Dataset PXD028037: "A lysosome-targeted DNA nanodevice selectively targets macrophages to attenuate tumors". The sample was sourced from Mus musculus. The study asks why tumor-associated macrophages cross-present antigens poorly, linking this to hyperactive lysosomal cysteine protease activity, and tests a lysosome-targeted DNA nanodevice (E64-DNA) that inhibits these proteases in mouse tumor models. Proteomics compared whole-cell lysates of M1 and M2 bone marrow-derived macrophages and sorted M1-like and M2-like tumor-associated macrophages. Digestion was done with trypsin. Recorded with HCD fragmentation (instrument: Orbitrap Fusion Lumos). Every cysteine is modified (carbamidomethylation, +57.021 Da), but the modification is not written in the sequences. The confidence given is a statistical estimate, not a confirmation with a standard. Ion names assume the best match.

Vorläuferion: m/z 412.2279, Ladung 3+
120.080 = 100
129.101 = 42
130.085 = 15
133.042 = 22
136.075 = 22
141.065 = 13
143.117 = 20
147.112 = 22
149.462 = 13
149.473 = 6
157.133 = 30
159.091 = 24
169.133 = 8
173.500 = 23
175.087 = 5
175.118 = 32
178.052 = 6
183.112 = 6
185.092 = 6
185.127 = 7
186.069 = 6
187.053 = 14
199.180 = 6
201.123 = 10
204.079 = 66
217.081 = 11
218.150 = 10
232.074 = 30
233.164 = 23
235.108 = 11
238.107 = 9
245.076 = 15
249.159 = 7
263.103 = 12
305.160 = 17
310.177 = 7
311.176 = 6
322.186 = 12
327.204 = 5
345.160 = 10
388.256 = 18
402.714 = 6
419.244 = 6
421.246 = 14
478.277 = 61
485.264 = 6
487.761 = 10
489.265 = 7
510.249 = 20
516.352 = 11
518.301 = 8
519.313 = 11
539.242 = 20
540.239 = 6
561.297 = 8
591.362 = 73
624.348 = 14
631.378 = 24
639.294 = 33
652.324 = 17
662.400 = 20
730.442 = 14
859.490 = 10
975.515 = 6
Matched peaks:
| m/z | ion |
|---|---|
| 147.112 | y1 |
| 218.150 | y2 |
| 388.256 | y4 |
| 516.352 | y5 |
| 631.378 | y6 |
| 730.442 | y7 |
| 859.490 | y8 |
| 487.761 | y9²⁺ |
| 561.297 | y10²⁺ |
| 129.101 | y1-H2O |
| 130.085 | y1-NH3 |
| 201.123 | y2-NH3 |
| 421.246 | y8-H2O²⁺ |
| 233.164 | a2 |
| 120.080 | imm. F |
Peptide candidates:
* LFDEVDKGLAK | high
Modified residues: none
Intensity explained: 29%
Bonds covered: 9 of 10
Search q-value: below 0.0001
Organism: Mus musculus
Probably mixed in: CALGVFR, charge 2, m/z 411.72; its peaks: y1 175.118, b2 232.074, y2 322.186, b3 345.160, y4 478.277, y5 591.362, y6 662.400